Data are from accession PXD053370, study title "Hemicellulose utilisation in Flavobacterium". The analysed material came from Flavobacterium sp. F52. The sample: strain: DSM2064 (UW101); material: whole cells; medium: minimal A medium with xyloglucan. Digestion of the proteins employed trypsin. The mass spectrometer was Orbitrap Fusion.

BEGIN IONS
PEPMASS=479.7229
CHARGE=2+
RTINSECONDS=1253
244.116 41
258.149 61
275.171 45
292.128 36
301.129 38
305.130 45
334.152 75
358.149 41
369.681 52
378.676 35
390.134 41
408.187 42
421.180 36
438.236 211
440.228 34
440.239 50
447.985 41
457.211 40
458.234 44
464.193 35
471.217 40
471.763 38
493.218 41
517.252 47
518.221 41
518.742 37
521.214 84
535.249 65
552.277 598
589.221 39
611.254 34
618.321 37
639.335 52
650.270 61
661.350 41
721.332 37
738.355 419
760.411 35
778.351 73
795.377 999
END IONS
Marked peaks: y2 (275.171); int YQ (292.128); int WN (301.129); int GWN (358.149); y5^2+ (369.681); y3 (438.236); int WNY (464.193); a4 (493.218); b4 (521.214); y4-17 (535.249); y4 (552.277); y5-17 (721.332); y5 (738.355); y6-17 (778.351); y6 (795.377)
Candidate: YGWNYQK
Probability correct: 0.99
Molecular formula: C46H59N11O12
Monoisotopic mass: 957.4345 Da
Precursor error: -3.4 ppm
Explained intensity: 72%
Bond coverage: 5 of 6
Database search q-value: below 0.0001
Residues whose order the peaks leave open: Q6-K7